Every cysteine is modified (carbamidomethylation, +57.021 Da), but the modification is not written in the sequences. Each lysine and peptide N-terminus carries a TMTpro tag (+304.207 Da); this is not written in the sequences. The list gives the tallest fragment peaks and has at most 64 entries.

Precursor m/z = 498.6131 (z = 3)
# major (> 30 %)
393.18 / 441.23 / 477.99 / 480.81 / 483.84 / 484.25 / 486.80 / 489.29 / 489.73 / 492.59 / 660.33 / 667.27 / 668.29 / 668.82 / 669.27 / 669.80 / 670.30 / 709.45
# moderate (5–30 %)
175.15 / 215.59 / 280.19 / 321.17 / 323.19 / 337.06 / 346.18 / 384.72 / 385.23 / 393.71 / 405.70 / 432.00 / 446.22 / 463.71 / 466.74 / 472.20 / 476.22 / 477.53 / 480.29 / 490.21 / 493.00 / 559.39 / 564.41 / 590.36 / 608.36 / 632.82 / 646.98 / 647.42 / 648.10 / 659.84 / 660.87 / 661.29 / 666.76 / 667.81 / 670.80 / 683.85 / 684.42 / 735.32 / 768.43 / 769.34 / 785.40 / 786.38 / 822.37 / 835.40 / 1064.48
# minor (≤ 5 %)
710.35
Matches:
1. TTTTPEEVRR | very strong
Modified residues: only the fixed ones | Formula: C56[13C]7H109N17[15N]2O22 | Backbone bonds with an ion: 5 of 9 | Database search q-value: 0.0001 | Organism: Streptomyces formicae | Precursor neutral mass: 1492.817 Da | Stretches of unproven order: T1-T3, P5-E6, V8-R9
Labelled peaks: 175.15 y1, 215.59 y3 2+, 559.39 y4, 280.19 y4 2+, 785.40 y6, 393.18 y6 2+, 608.36 b3, 709.45 b4, 1064.48 b7, 660.33 b9 2+, 768.43 y6-NH3, 489.29 b2-H2O, 590.36 b3-H2O, 492.59 p-H2O 3+, 710.35 b4 M+1, 769.34 y6-NH3 M+1, 786.38 y6 M+1

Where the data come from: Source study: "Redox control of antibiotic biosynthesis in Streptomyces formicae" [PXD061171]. Species: Streptomyces formicae. Recorded for this sample: material: whole-cell biomass; medium: SFM agar; time: 5 days growth. Proteins were cut into peptides with trypsin. The instrument in this experiment was Orbitrap Eclipse; ions were fragmented by CID. MS2 resolution: low (0.5 m/z tolerance).